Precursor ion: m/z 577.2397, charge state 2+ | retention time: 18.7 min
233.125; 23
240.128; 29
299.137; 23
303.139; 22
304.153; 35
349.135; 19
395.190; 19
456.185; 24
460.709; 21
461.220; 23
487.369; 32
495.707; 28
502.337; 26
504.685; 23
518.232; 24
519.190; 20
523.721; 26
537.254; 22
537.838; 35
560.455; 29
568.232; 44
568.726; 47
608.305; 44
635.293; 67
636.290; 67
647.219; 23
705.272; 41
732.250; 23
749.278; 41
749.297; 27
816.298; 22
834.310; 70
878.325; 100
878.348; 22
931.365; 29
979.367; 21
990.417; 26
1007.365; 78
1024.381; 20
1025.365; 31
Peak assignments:
- 519.190: y3
- 705.272: y4
- 834.310: y5
- 990.417: y6
- 495.707: y6(2+)
- 635.293: b4
- 878.325: b5
- 1007.365: b6
- 816.298: y5-H2O
- 303.139: b2-NH3
- 568.232: precursor-H2O(2+)
- 568.726: precursor-NH3(2+)
Candidate peptides:
#1 YREWY[+79.9663]EK (confidence 99%)
Calculated mass: 1152.4641 Da
Precursor error: +0.6 ppm
Bonds covered: 6 of 6
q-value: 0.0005
Protein: E3 ubiquitin-protein ligase RBBP6 (RBBP6, Q7Z6E9)
Residues: 834-840
Taxon: Homo sapiens
Measured neutral mass: 1152.465 Da
Residues whose order the peaks leave open: none

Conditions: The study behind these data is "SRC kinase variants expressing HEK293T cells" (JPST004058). Sampled organism(s): Homo sapiens. Experimental condition: strain: HEK293T; material: cell lysate; extract: TiO2 phosphopeptide enrichment. Digestion protease: trypsin.